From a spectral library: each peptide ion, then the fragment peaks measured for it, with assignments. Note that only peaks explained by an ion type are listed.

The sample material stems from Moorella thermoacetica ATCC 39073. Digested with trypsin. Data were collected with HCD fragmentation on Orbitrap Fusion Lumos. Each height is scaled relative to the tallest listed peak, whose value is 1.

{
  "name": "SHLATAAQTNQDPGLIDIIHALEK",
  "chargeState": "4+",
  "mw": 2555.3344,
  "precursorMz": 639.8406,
  "m_z": [129.102,225.099,268.166,338.182,383.192,409.221,492.257,496.277,510.266,563.294,581.305,597.335,634.332,652.342,659.891,710.419,780.401,938.533,1051.616,1318.775],
  "relInt": [0.19,0.54,0.21,0.35,0.23,0.23,0.26,0.22,0.23,0.51,0.66,0.42,0.23,0.62,1.00,0.33,0.21,0.65,0.43,0.46],
  "ann": ["y1-H2O","b2","int. PGL","b3","int. DPGL","b4","b5-H2O","int. PGLID","b5","b6-H2O","b6","y5","b7-H2O","b7","y12++","y6","b8","y8","y9","y12"]
}
Confidence in the match: very strong, 99%

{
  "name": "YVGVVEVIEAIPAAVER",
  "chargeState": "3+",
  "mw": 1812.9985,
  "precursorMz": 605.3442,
  "m_z": [136.076,175.119,235.144,240.135,263.139,321.682,474.269,545.308,625.333,642.358,647.344,746.411,755.439,826.487,859.495,955.517,988.528],
  "relInt": [0.40,0.23,0.13,0.05,0.05,0.23,0.10,0.13,0.06,1.00,0.12,0.12,0.06,0.07,0.06,0.09,0.06],
  "ann": ["Y immonium","y1","a2","int. PAA","b2","y6++","y4","y5","y6-NH3","y6","b6","b7","y7","y8","b8","y9","b9"]
}
Confidence in the match: strong, 90%

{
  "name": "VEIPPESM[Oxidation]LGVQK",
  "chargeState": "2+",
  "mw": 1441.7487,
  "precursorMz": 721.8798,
  "m_z": [129.103,147.114,201.124,229.118,257.162,258.146,275.174,470.758,502.758,519.287,551.285,761.375,778.423,907.463,940.515,1004.506,1037.566,1101.560],
  "relInt": [0.11,0.11,0.21,0.52,0.06,0.06,0.05,0.06,0.23,0.38,1.00,0.06,0.08,0.04,0.12,0.30,0.30,0.40],
  "ann": ["y1-H2O","y1","a2","b2","y2-H2O","y2-NH3","y2","y9-CH4SO++","y9++","y10-CH4SO++","y10++","y7-NH3","y7","y8","y9-CH4SO","y9","y10-CH4SO","y10"]
}
Confidence in the match: very strong, 99%